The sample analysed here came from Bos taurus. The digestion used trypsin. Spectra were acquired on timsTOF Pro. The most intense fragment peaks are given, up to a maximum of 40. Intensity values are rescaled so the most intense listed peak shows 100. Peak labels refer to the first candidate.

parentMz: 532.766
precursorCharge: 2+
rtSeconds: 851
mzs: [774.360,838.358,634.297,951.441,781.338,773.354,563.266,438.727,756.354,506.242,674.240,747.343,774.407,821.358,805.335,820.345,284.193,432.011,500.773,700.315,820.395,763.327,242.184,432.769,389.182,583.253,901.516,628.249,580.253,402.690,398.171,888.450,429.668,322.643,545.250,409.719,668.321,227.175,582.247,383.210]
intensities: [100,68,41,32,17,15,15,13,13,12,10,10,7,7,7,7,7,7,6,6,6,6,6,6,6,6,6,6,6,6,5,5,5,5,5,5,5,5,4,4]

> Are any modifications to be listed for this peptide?
Yes. Modification(s): oxidation on M4.

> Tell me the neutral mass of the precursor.
Taking the proton mass 1.00728 off the m/z and then multiplying by 2 gives 1063.517 Da.

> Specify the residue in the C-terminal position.
That is lysine (K).

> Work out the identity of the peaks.
506.242 y4 | 563.266 y5 | 634.297 y6 | 781.338 y7 | 838.358 y8 | 951.441 y9 | 227.175 b2 | 284.193 b3 | 545.250 y5-H2O | 763.327 y7-H2O | 774.360 y8-CH4SO | 820.345 y8-H2O | 389.182 int LGM[+15.9949]A

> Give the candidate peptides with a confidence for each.
* LLGM[+15.9949]AGTEEK (99%)